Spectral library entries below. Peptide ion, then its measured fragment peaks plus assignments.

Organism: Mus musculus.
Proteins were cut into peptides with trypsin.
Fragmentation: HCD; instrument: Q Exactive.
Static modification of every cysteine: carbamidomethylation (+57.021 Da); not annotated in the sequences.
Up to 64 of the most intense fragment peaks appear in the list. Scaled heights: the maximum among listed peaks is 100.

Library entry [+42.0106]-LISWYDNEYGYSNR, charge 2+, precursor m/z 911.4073
1. 128.107=99 = a1+
2. 129.102=3
3. 130.065=4
4. 132.080=7
5. 136.075=9 = immonium Y
6. 142.274=4
7. 159.091=36 = immonium W
8. 172.619=4
9. 172.730=3
10. 175.118=13 = y1+
11. 187.086=5
12. 195.185=9
13. 199.179=5
14. 201.122=5 = int. IS
15. 204.158=9
16. 204.170=52
17. 223.107=10 = int. YS-CO
18. 223.179=13
19. 227.174=5
20. 241.190=93 = a2+
21. 246.123=20 = int. SW-CO
22. 251.101=11 = int. YS
23. 251.175=13 = b2-H2O+
24. 269.185=34 = b2+
25. 272.134=4 = y2-NH3+
26. 274.117=23 = int. SW
27. 289.161=8 = y2+
28. 302.879=10
29. 320.196=7
30. 322.154=6
31. 338.206=37 = b3-H2O+
32. 356.217=24 = b3+
33. 359.166=6 = y3-NH3+
34. 376.193=22 = y3+
35. 380.144=5
36. 448.145=3
37. 522.183=3 = int. YDNE
38. 524.287=13 = b4-H2O+
39. 539.255=8 = y4+
40. 596.277=39 = y5+
41. 718.390=3
42. 759.340=47 = y6+
43. 795.286=4
44. 888.384=17 = y7+
45. 984.416=3 = y8-H2O+
46. 985.400=8 = y8-NH3+
47. 1002.425=57 = y8+
48. 1063.461=4 = b8+
49. 1100.426=6 = y9-NH3+
50. 1115.611=5
51. 1117.314=3
52. 1117.453=67 = y9+
53. 1128.424=3
54. 1262.503=4 = y10-H2O+
55. 1263.489=8 = y10-NH3+
56. 1280.515=85 = y10+
57. 1327.701=6
58. 1328.702=13
59. 1449.570=3 = y11-NH3+
60. 1466.594=36 = y11+
61. 1535.609=6 = y12-H2O+
62. 1536.606=14 = y12-NH3+
63. 1553.626=100 = y12+
64. 1666.713=5 = y13+
Estimated confidence: fairly high, 85%

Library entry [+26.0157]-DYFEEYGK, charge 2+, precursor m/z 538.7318
1. 84.045=2 = immonium E-H2O
2. 84.081=11 = immonium K-NH3
3. 86.097=15
4. 88.040=1 = immonium D
5. 96.044=1
6. 102.055=2 = immonium E
7. 102.091=1
8. 110.071=2
9. 114.055=4 = a1+
10. 119.049=2
11. 120.080=15 = immonium F
12. 129.102=13 = y1-H2O+
13. 130.086=6 = y1-NH3+
14. 136.075=28 = immonium Y
15. 138.127=2
16. 142.049=1 = b1+
17. 147.112=9 = y1+
18. 162.091=21
19. 169.096=1
20. 175.118=4
21. 183.149=1
22. 186.123=5 = y2-H2O+
23. 187.108=1 = y2-NH3+
24. 204.133=20 = y2+
25. 206.080=2
26. 216.065=5
27. 217.096=5
28. 231.098=1 = int. EE-CO
29. 235.143=2
30. 241.081=2 = int. EE-H2O
31. 249.122=5
32. 259.091=4 = int. EE
33. 259.106=21
34. 262.150=1
35. 265.117=2
36. 275.101=1
37. 277.117=100 = a2+
38. 277.136=1
39. 287.101=2 = b2-H2O+
40. 302.880=4
41. 305.112=13 = b2+
42. 309.158=2
43. 338.181=1
44. 367.170=1
45. 367.196=22 = y3+
46. 404.144=1
47. 406.159=13 = int. FEE
48. 452.180=2 = b3+
49. 478.229=6 = y4-H2O+
50. 496.239=8 = y4+
51. 508.204=1
52. 541.229=1
53. 607.270=6 = y5-H2O+
54. 625.281=10 = y5+
55. 687.984=2
56. 754.336=1 = y6-H2O+
57. 772.348=17 = y6+
Estimated confidence: fairly high, 85%